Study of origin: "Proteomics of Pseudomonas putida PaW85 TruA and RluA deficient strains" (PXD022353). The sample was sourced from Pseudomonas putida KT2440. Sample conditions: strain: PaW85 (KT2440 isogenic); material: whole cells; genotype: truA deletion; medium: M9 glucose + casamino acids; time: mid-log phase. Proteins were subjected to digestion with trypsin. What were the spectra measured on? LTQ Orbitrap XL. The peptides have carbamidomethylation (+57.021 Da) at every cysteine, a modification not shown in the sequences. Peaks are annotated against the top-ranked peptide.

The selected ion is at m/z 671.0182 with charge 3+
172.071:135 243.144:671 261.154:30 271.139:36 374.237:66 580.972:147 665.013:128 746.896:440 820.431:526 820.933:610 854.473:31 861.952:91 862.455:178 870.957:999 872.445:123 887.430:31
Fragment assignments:
- y2, 261.15
- y3, 374.24
- y7, 854.47
- y13^2+, 746.90
- y14^2+, 820.43
- y15^2+, 870.96
- b3, 172.07
- b4, 271.14
- y2-H2O, 243.14
- y15-H2O^2+, 861.95
- precursor-H2O^3+, 665.01
- y14^2+ iso1, 820.93
- y15-H2O^2+ iso1, 862.46
First choice: GGGVTFAARPQDHSQKLNK
Reliability: fairly high
Theoretical neutral mass: 2010.0395 Da
Error: -3.4 ppm
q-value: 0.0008
Protein match: Large ribosomal subunit protein uL4 (rplD, Q88QN4)
Species: Pseudomonas putida
Order not shown by the fragments: A7-D12, H13-K16, N18-K19